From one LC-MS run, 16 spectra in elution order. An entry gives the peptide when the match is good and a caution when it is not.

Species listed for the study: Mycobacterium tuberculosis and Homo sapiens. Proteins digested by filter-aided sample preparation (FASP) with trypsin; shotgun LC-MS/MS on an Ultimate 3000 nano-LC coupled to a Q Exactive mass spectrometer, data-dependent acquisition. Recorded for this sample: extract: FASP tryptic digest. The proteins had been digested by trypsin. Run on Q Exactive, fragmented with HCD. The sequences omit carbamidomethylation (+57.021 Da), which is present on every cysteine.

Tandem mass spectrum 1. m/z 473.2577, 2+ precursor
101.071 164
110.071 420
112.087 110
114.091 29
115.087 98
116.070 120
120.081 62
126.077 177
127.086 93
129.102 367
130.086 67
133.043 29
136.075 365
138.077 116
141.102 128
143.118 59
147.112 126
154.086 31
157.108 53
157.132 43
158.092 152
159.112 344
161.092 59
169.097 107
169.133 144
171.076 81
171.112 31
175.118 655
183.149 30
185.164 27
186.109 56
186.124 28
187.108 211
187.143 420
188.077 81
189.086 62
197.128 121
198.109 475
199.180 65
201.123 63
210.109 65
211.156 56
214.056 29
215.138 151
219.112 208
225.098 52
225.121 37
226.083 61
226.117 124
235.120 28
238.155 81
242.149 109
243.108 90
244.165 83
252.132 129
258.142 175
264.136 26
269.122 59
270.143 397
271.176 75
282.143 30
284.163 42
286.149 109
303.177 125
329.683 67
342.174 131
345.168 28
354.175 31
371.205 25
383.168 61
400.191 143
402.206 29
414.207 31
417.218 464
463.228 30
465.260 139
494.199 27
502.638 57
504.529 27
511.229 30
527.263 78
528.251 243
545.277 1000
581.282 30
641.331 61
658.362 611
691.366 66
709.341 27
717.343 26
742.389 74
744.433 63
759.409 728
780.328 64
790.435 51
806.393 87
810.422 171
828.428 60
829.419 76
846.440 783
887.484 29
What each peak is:
175.118,y1 +R
303.177,y2 +Q
417.218,y3 +N
545.277,y4 +Q
658.362,y5 +L
329.683,y5²⁺
759.409,y6 +T
846.440,y7 +S
187.108,b2 +VS
157.108,y1-H2O
158.092,y1-NH3
286.149,y2-NH3
400.191,y3-NH3
527.263,y4-H2O
528.251,y4-NH3
641.331,y5-NH3
742.389,y6-NH3
371.205,y6-H2O²⁺
828.428,y7-H2O
829.419,y7-NH3
169.097,b2-H2O
270.143,b3-H2O
159.112,a2
161.092,internal ST-CO
171.076,internal ST-H2O
187.143,internal TL-CO
189.086,internal ST
197.128,internal TL-H2O
215.138,internal TL
242.149,internal LQ
243.108,internal QN
101.071,imm. Q
112.087,imm. R-NH3
Best candidate: VSTLQNQR (prob. 0.99)
Modifications: none
Error: -3.3 ppm
Cleavages seen: 7 of 7
Species: Homo sapiens
Residues the ladder does not order: none

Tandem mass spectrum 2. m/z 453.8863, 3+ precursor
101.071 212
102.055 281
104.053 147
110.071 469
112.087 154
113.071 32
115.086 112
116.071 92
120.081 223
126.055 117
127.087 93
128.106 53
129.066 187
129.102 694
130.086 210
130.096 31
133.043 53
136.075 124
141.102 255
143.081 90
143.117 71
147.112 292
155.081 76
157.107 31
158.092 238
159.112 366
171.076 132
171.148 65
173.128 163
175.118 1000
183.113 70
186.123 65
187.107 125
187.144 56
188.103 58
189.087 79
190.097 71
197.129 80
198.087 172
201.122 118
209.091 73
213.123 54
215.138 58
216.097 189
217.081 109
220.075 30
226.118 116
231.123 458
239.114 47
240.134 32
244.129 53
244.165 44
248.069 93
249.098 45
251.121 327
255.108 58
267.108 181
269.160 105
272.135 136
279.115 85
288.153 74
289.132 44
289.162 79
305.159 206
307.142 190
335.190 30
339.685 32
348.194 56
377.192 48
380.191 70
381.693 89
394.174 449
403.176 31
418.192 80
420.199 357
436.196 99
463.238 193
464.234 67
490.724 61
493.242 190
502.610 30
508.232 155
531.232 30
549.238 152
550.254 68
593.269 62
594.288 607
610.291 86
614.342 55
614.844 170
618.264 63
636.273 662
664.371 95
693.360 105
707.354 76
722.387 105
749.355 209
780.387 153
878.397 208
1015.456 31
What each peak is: none made
Best candidate: unassigned

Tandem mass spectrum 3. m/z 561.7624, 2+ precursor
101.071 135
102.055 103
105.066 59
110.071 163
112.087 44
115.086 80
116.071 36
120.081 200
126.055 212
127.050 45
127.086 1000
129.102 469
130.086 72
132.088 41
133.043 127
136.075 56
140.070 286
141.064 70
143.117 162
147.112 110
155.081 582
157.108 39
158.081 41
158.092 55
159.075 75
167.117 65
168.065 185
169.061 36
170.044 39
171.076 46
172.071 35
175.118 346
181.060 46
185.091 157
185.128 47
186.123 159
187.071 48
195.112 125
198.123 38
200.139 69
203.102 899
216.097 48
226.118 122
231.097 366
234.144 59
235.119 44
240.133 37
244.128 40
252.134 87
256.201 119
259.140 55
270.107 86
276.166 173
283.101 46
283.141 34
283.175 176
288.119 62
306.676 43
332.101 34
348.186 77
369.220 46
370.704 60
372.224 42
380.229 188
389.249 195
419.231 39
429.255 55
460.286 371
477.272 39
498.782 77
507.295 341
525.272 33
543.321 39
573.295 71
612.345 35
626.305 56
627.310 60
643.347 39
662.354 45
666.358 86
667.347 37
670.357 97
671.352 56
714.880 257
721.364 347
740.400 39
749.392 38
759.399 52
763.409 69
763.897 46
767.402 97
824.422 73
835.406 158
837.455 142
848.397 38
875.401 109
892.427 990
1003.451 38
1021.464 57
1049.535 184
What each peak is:
175.118,y1 +R
276.166,y2 +T
389.249,y3 +L
460.286,y4 +A
721.364,y6 +CT
835.406,y7 +N
892.427,y8 +G
1021.464,y9 +E
231.097,b2 +TE
288.119,b3 +G
157.108,y1-H2O
158.092,y1-NH3
259.140,y2-NH3
372.224,y3-NH3
543.321,y5-H2O
875.401,y8-NH3
1003.451,y9-H2O
270.107,b3-H2O
203.102,a2
332.101,internal GNC
102.055,imm. E
112.087,imm. R-NH3
133.043,imm. C(cam)
Best candidate: TEGNCTALTR (prob. 0.99)
Modifications: only the fixed ones
Error: -2.9 ppm
Cleavages seen: 8 of 9
Species: Homo sapiens
Residues the ladder does not order: C5-T6

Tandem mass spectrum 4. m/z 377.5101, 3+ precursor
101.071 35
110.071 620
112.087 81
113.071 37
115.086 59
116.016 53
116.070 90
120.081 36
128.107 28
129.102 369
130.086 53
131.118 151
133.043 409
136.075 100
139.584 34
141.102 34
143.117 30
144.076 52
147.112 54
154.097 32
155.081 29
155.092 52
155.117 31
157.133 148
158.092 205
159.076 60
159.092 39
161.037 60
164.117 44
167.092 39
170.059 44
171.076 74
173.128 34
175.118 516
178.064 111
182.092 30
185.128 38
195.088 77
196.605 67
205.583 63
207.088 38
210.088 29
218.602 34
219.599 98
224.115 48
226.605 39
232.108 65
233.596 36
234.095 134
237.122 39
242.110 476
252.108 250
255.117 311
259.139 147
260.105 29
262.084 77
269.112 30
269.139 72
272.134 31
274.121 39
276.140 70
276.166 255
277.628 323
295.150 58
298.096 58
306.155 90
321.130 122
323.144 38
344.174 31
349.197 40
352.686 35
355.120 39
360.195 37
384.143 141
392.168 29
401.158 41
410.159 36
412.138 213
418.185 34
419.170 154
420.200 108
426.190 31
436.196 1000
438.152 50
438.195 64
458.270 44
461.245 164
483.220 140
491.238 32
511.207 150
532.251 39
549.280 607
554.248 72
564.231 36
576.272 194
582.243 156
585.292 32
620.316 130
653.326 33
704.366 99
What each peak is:
175.118,y1 +R
276.166,y2 +T
436.196,y3 +C
218.602,y3²⁺
549.280,y4 +L
620.316,y5 +A
360.195,y6²⁺ +V
252.108,b3 +GGH
412.138,b4 +C
511.207,b5 +V
582.243,b6 +A
158.092,y1-NH3
259.139,y2-NH3
418.185,y3-H2O
419.170,y3-NH3
210.088,y3-NH3²⁺
532.251,y4-NH3
234.095,b3-H2O
564.231,b6-H2O
224.115,a3
384.143,a4
554.248,a6
157.133,internal AL-CO
167.092,internal GH-CO
185.128,internal AL
195.088,internal GH
260.105,internal CV
262.084,internal CT
274.121,internal LC
298.096,internal HC
355.120,internal GHC
110.071,imm. H
112.087,imm. R-NH3
133.043,imm. C(cam)
Best candidate: GGHCVALCTR (prob. 0.99)
Modifications: only the fixed ones
Error: -3.2 ppm
Cleavages seen: 7 of 9
Species: Homo sapiens
Residues the ladder does not order: G1-H3

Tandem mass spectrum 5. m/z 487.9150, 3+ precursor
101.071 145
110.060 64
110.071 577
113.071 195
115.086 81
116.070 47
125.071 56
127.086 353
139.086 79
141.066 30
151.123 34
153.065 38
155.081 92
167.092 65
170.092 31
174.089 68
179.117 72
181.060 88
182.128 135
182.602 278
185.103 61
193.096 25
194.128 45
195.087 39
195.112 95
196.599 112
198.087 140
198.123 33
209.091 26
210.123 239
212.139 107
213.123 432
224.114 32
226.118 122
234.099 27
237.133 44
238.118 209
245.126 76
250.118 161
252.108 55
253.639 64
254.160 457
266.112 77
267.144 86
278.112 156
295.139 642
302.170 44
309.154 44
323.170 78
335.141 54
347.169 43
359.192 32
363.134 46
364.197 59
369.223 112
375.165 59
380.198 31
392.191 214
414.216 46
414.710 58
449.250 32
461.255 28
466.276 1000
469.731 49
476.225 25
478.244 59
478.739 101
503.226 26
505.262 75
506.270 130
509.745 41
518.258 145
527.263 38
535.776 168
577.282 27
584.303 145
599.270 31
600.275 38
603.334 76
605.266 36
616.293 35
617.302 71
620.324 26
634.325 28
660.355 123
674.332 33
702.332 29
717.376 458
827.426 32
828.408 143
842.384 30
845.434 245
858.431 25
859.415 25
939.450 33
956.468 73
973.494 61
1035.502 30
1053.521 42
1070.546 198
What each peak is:
506.270,y4
253.639,y4²⁺
660.355,y6 +PG
717.376,y7 +G
359.192,y7²⁺
956.468,b10
478.739,b10²⁺
1053.521,b11 +P
527.263,b11²⁺
245.126,y2-NH3
392.191,y3-NH3
196.599,y3-NH3²⁺
939.450,b10-NH3
469.731,b10-H2O²⁺
1035.502,b11-H2O
518.258,b11-H2O²⁺
Best candidate: MGARTEVGPGPFSR (prob. 0.65); else something else (prob. 0.35)

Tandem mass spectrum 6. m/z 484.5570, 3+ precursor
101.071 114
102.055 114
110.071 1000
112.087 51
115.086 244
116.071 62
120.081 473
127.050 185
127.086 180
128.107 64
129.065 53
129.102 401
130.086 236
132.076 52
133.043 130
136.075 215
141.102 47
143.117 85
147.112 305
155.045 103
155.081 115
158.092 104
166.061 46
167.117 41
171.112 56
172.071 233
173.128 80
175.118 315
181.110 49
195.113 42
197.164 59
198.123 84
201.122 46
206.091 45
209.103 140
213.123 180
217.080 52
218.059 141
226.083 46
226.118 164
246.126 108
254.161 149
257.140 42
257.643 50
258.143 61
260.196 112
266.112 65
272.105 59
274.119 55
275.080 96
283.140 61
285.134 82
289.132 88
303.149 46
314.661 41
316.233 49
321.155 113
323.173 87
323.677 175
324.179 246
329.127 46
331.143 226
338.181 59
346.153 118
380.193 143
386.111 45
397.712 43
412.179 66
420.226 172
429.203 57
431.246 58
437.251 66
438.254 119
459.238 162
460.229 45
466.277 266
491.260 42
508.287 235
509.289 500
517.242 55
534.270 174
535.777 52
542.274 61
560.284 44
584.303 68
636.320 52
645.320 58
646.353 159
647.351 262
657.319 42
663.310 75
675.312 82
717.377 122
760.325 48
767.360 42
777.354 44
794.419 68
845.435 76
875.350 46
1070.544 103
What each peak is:
147.112,y1 +K
260.196,y2 +L
420.226,y3 +C
534.270,y4 +N
663.310,y5 +E
777.354,y6 +N
289.132,b2 +KC
346.153,b3 +G
459.238,b4 +L
560.284,b5 +T
675.312,b6 +D
129.102,y1-H2O
130.086,y1-NH3
517.242,y4-NH3
760.325,y6-NH3
875.350,y7-NH3
272.105,b2-NH3
329.127,b3-NH3
542.274,b5-H2O
102.055,imm. E
133.043,imm. C(cam)
Best candidate: KCGLTDNENCLK (prob. 0.99)
Modifications: only the fixed ones
Error: -3.6 ppm
Cleavages seen: 10 of 11
Species: Homo sapiens
Residues the ladder does not order: K1-C2

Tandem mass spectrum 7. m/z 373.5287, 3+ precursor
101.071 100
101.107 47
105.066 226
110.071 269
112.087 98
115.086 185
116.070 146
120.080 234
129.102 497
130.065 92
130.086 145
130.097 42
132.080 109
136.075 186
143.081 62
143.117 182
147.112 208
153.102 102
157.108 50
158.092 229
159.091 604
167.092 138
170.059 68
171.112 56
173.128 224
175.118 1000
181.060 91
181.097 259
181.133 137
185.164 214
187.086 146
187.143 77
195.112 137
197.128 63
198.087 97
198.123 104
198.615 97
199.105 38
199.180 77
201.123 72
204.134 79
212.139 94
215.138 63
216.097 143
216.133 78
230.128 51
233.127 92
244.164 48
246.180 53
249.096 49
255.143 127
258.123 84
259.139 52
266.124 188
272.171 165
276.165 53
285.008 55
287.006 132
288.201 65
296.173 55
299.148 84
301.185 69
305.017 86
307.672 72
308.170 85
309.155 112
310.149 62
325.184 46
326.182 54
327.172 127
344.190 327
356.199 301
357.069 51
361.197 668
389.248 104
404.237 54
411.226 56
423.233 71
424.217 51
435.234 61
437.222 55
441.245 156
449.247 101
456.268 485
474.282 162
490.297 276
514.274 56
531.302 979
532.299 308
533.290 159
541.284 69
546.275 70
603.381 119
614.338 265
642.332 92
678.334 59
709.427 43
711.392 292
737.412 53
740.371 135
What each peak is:
175.118,y1 +R
361.197,y2 +W
474.282,y3 +L
531.302,y4 +G
678.334,y5 +M(ox)
216.133,b2 +KS
344.190,b3 +Q
441.245,b4 +P
157.108,y1-H2O
158.092,y1-NH3
456.268,y3-H2O
514.274,y4-NH3
614.338,y5-CH4SO
711.392,y6-CH4SO
198.123,b2-H2O
199.105,b2-NH3
326.182,b3-H2O
423.233,b4-H2O
424.217,b4-NH3
740.371,b7-H2O
101.107,a1
101.071,imm. Q
112.087,imm. R-NH3
159.091,imm. W
Best candidate: KSQPM(ox)GLWR (prob. 0.99)
Modifications: oxidation on M5
Error: -5.3 ppm
Cleavages seen: 7 of 8
Species: Homo sapiens
Residues the ladder does not order: K1-S2

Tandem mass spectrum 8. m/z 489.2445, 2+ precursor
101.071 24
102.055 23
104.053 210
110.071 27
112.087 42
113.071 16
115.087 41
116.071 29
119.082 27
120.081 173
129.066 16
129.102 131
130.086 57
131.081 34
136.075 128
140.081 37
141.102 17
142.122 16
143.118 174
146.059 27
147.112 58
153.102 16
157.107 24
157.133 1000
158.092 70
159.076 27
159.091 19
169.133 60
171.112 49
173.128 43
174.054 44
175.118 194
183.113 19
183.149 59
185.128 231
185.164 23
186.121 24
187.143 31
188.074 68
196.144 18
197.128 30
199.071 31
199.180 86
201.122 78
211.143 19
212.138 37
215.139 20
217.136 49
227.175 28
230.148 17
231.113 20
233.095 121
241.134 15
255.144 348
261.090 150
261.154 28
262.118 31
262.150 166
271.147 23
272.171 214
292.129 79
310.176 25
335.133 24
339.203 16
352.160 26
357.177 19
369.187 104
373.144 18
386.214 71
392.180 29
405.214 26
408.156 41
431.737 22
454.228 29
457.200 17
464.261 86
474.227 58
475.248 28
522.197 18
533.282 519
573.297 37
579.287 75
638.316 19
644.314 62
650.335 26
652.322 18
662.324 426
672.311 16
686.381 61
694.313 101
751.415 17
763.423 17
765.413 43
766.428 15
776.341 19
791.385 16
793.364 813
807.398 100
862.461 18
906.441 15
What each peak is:
175.118,y1 +R
272.171,y2 +P
386.214,y3 +N
533.282,y4 +F
662.324,y5 +E
793.364,y6 +M
906.441,y7 +I
185.128,b2 +AI
157.107,y1-H2O
158.092,y1-NH3
255.144,y2-NH3
369.187,y3-NH3
644.314,y5-H2O
776.341,y6-NH3
157.133,a2
233.095,internal ME-CO
261.090,internal ME
262.118,internal FN
408.156,internal MEF
522.197,internal MEFN
102.055,imm. E
104.053,imm. M
112.087,imm. R-NH3
120.081,imm. F
Best candidate: AIMEFNPR (prob. 0.99)
Modifications: none
Error: -5.7 ppm
Cleavages seen: 7 of 7
Species: Homo sapiens
Residues the ladder does not order: none
Probable second peptide in the scan: AVIDDAFAR (2+, m/z 489.26): b2 171.112, y4 464.261, y5 579.287, y6 694.313, y7 807.398

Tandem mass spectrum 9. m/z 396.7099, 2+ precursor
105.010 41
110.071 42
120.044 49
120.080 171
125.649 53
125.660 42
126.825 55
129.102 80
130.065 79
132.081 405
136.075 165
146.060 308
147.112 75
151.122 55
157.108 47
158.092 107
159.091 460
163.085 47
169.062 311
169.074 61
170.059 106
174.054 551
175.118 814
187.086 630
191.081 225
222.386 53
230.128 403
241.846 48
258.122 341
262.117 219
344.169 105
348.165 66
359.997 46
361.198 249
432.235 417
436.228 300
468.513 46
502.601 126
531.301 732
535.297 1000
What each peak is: none made
Best candidate: no confident match

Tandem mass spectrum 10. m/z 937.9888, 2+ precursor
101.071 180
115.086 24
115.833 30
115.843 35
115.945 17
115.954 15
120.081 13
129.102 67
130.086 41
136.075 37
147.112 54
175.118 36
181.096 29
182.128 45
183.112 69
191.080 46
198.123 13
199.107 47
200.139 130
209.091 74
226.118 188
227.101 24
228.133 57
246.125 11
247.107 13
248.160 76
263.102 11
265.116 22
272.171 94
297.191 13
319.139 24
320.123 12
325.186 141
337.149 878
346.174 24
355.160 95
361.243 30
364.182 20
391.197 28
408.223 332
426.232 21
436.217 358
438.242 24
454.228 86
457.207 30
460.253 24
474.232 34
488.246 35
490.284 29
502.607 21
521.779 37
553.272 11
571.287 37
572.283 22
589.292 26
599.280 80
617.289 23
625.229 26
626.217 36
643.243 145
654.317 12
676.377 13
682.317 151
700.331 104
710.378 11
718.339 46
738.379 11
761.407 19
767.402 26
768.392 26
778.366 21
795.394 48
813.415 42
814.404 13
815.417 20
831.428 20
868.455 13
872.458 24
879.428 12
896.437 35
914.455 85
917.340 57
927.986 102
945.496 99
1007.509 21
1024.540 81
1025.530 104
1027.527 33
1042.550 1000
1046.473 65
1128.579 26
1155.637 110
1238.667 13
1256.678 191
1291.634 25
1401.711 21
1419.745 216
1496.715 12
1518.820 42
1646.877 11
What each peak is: none made
Best candidate: no reliable match
Seems to contain ions of: EPQVYTLPPSRDELTK (2+, m/z 936.99): y1 147.112, b2 227.101, y2 248.160, b3 355.160, y3 361.243, b4 454.228, y4 490.284, b5 617.289, b6 718.339, b7 831.428, y8 945.496, b9 1025.530, y9 1042.550, y10 1155.637, y11 1256.678, y12 1419.745, y13 1518.820, y14 1646.877

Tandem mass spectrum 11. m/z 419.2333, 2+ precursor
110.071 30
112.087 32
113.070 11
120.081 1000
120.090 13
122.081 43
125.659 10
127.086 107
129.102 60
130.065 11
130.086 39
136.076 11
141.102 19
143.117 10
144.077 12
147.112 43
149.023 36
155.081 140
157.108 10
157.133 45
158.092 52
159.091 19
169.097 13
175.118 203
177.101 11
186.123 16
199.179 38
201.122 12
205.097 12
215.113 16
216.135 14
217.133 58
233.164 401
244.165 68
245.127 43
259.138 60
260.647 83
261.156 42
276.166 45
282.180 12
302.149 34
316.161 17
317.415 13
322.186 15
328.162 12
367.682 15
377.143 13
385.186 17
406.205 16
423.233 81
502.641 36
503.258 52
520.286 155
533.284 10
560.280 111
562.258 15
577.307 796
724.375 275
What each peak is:
175.118,y1 +R
276.166,y2 +T
423.233,y3 +F
520.286,y4 +P
260.647,y4²⁺
577.307,y5 +G
724.375,y6 +F
261.156,b2 +LF
157.108,y1-H2O
158.092,y1-NH3
259.138,y2-NH3
406.205,y3-NH3
503.258,y4-NH3
560.280,y5-NH3
233.164,a2
127.086,internal GP-CO
155.081,internal GP
177.101,internal FG-CO
205.097,internal FG
217.133,internal PF-CO
245.127,internal PF
302.149,internal FGP
112.087,imm. R-NH3
120.081,imm. F
Best candidate: LFGPFTR (prob. 0.99)
Modifications: none
Error: -2.9 ppm
Cleavages seen: 6 of 6
Species: Homo sapiens
Residues the ladder does not order: none

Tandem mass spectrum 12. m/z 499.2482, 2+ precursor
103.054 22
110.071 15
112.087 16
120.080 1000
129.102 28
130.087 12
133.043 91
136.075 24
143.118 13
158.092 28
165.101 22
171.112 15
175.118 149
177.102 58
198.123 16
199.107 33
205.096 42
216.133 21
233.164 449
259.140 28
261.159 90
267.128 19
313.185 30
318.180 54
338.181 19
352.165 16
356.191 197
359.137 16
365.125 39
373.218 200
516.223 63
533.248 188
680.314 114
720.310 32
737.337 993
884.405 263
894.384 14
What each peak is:
175.118,y1 +R
373.218,y3 +PT
533.248,y4 +C
267.128,y4²⁺
680.314,y5 +F
737.337,y6 +G
884.405,y7 +F
261.159,b2 +LF
318.180,b3 +G
158.092,y1-NH3
259.140,y2-NH3
356.191,y3-NH3
516.223,y4-NH3
720.310,y6-NH3
233.164,a2
171.112,internal PT-CO
177.102,internal FG-CO
199.107,internal PT
205.096,internal FG
352.165,internal FGF
359.137,internal CPT
365.125,internal GFC
112.087,imm. R-NH3
120.080,imm. F
133.043,imm. C(cam)
Best candidate: LFGFCPTR (prob. 0.99)
Modifications: only the fixed ones
Error: -3.3 ppm
Cleavages seen: 6 of 7
Species: Homo sapiens
Residues the ladder does not order: P6-T7

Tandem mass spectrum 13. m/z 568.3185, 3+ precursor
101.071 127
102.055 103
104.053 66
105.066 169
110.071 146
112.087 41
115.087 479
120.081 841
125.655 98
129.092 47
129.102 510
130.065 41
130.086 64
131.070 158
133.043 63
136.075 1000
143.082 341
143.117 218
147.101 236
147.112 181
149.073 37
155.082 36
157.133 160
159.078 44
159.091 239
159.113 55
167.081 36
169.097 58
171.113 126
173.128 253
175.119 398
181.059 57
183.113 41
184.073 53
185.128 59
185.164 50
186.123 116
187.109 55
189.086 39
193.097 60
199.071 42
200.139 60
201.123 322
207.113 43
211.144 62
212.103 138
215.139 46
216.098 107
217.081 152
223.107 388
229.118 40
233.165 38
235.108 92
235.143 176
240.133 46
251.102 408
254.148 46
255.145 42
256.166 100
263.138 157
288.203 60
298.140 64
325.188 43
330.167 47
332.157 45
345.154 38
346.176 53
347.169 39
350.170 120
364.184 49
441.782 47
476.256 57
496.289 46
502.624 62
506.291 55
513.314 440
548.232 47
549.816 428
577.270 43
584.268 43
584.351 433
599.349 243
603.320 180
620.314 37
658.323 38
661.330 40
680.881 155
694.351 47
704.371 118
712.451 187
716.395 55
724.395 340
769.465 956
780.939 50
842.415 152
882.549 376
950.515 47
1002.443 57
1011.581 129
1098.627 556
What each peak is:
175.119,y1 +R
513.314,y4 +PLQ
584.351,y5 +A
712.451,y6 +K
769.465,y7 +G
882.549,y8 +I
441.782,y8²⁺
1011.581,y9 +E
1098.627,y10 +S
549.816,y10²⁺
599.349,y11²⁺ +V
680.881,y12²⁺ +Y
724.395,y13²⁺ +S
780.939,y14²⁺ +L
143.082,b2 +AA
256.166,b3 +L
496.289,y4-NH3
325.188,b4-H2O
115.087,a2
143.117,internal IG-CO
157.133,internal AL-CO
159.113,internal VS-CO
169.097,internal AP
171.113,internal IG
173.128,internal LS-CO
183.113,internal LS-H2O
185.128,internal AL
186.123,internal GK
187.109,internal VS
189.086,internal SE-CO
199.071,internal SE-H2O
200.139,internal KA
201.123,internal LS
211.144,internal PL
217.081,internal SE
223.107,internal SY-CO
235.143,internal YV-CO
251.102,internal SY
263.138,internal YV
330.167,internal SEI
332.157,internal SYV-H2O
346.176,internal LSY-H2O
350.170,internal SYV
364.184,internal LSY
101.071,imm. Q
102.055,imm. E
112.087,imm. R-NH3
136.075,imm. Y
Best candidate: AALSYVSEIGKAPLQR (prob. 0.99)
Modifications: none
Error: -4.5 ppm
Cleavages seen: 12 of 15
Species: Homo sapiens
Residues the ladder does not order: P13-Q15

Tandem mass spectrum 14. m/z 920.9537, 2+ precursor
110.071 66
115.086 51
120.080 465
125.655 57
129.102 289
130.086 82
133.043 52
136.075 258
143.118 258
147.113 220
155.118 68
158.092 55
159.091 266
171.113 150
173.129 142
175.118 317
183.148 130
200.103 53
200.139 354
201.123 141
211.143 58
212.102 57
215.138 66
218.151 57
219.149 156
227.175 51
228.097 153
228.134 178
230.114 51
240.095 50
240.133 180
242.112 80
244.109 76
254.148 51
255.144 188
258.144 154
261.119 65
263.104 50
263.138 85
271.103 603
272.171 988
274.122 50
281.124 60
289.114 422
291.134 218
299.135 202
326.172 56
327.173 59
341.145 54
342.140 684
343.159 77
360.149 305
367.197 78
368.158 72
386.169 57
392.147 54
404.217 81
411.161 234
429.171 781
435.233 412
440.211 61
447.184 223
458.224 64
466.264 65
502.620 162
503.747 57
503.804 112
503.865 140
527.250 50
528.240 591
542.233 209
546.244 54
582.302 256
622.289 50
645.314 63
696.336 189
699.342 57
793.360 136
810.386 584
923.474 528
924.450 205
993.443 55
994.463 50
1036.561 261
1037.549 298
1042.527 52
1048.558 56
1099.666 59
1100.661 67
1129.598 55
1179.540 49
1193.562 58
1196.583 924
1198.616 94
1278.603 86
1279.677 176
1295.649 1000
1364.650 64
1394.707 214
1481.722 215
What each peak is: none made
Best candidate: unidentified

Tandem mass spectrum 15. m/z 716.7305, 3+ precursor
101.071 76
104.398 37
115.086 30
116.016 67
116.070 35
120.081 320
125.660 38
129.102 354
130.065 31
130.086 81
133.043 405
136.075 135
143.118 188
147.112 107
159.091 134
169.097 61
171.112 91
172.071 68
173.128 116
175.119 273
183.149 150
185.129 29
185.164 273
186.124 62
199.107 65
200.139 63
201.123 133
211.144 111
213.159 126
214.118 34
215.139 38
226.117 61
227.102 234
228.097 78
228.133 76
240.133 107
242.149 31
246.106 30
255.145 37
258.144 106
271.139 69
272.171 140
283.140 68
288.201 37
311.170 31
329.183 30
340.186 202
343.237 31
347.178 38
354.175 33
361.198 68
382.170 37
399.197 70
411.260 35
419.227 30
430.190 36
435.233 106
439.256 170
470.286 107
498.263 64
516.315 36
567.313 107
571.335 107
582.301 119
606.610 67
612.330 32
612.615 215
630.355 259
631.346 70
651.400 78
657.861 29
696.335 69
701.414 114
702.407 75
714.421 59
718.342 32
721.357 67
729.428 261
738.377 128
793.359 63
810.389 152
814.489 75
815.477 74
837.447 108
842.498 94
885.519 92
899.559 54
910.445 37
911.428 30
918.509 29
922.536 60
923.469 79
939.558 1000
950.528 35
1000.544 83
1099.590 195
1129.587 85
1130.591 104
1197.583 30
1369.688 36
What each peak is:
175.119,y1 +R
288.201,y2 +L
516.315,y4 +EV
630.355,y5 +N
729.428,y6 +V
842.498,y7 +L
939.558,y8 +P
470.286,y8²⁺
1099.590,y9 +C
213.159,b2 +VL
439.256,b4 +PE
651.400,b6 +LV
950.528,b9 +QGN
922.536,y8-NH3
185.164,a2
411.260,a4
271.139,internal GNV
340.186,internal LPE
399.197,internal VQGN
567.313,internal PELVQ
101.071,imm. Q
133.043,imm. C(cam)
Best candidate: VLPELVQGNVCPLVNEVLR (prob. 0.99)
Modifications: only the fixed ones
Error: -3.5 ppm
Cleavages seen: 12 of 18
Species: Homo sapiens
Residues the ladder does not order: V1-L2, P3-E4, L5-V6, Q7-N9, E16-V17

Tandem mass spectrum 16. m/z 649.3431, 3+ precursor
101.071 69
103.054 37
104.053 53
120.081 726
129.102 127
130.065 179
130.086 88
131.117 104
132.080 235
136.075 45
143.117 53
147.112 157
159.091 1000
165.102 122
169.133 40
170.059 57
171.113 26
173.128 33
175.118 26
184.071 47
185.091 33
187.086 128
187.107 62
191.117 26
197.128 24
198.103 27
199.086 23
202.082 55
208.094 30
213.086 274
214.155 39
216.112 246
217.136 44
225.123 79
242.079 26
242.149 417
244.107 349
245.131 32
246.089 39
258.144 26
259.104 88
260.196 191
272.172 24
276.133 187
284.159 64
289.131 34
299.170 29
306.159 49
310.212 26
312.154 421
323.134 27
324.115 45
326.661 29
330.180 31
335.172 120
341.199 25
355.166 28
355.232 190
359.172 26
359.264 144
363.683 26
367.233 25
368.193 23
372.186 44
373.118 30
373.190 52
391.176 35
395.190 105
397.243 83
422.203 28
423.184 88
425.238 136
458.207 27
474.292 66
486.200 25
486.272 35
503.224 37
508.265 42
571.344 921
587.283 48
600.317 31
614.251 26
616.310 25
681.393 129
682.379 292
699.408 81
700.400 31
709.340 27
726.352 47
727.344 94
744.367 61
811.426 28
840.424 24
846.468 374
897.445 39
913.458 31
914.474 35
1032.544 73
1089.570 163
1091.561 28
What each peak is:
147.112,y1 +K
260.196,y2 +L
359.264,y3 +V
474.292,y4 +D
571.344,y5 +P
846.468,y7 +FQ
1032.544,y8 +W
1089.570,y9 +G
242.149,b2 +IQ
355.232,b3 +L
486.272,b4 +M
600.317,b5 +N
744.367,b7 +SG
914.474,b9 +IG
129.102,y1-H2O
130.086,y1-NH3
681.393,y6-H2O
682.379,y6-NH3
341.199,y6-H2O²⁺
508.265,y8-NH3²⁺
225.123,b2-NH3
726.352,b7-H2O
727.344,b7-NH3
840.424,b8-NH3
897.445,b9-NH3
214.155,a2
143.117,internal GI-CO
171.113,internal GI
184.071,internal NS-H2O
185.091,internal PD-CO
202.082,internal NS
213.086,internal PD
216.112,internal GW-CO
217.136,internal LM-CO
244.107,internal GW
245.131,internal LM
246.089,internal MN
258.144,internal SGI
259.104,internal NSG
276.133,internal FQ
312.154,internal PDV
359.172,internal LMN
372.186,internal NSGI
373.190,internal QLM
391.176,internal GWF
425.238,internal PDVL
101.071,imm. Q
104.053,imm. M
120.081,imm. F
159.091,imm. W
Best candidate: IQLMNSGIGWFQPDVLK (prob. 0.99)
Modifications: none
Error: -2.9 ppm
Cleavages seen: 13 of 16
Species: Homo sapiens
Residues the ladder does not order: I1-Q2, S6-G7, F11-Q12